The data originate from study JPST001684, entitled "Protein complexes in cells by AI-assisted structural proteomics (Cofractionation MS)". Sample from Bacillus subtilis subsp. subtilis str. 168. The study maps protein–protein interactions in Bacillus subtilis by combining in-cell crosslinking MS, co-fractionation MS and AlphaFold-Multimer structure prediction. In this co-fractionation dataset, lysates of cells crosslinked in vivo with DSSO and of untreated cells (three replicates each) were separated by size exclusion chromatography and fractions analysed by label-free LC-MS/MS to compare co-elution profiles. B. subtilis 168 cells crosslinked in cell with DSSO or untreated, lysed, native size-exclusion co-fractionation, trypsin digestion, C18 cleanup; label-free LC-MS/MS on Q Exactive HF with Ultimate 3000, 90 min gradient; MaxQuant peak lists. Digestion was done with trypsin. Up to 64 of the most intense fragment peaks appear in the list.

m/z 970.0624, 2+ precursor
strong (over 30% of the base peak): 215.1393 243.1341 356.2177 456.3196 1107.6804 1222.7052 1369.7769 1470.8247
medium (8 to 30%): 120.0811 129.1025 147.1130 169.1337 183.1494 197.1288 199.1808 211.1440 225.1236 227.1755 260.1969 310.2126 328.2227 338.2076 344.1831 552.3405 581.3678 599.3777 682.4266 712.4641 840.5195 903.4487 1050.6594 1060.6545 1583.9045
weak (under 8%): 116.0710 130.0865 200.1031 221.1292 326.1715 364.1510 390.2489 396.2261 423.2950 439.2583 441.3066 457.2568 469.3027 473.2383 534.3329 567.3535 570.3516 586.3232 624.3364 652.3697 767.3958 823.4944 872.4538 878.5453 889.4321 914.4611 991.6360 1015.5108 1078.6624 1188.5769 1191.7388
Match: ELLLTFDGPIQIE(me)PVLK [90%]
Mass error: +1.3 ppm; Intensity explained: 83%; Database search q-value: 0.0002; Organism: Bacillus subtilis; Observed mass: 1938.110 Da; Stretches of unproven order: E1-L2, P9-I10, P14-V15
Annotation: 243.1341 [b2], 456.3196 [y4], 356.2177 [b3], 215.1393 [a2], 1107.6804 [y10], 1222.7052 [y11], 1470.8247 [y13], 1369.7769 [y12], 338.2076 [b3-18], 120.0811 [immonium F], 310.2126 [internal PVL], 260.1969 [y2], 197.1288 [internal PV], 599.3777 [y5], 1050.6594 [y9], 227.1755 [internal LL], 147.1130 [y1], 552.3405 [b5-18], 199.1808 [internal LL-28], 183.1494 [internal PI-28], 225.1236 [b2-18], 840.5195 [y7], 712.4641 [y6], 129.1025 [y1-18], 328.2227 [a3], 211.1440 [internal PI], 1583.9045 [y14], 581.3678 [y5-18], 169.1337 [internal PV-28], 469.3027 [b4], 570.3516 [b5], 130.0865 [y1-17], 364.1510 [internal TFD], 823.4944 [y7-17], 396.2261 [internal GPIQ], 441.3066 [a4]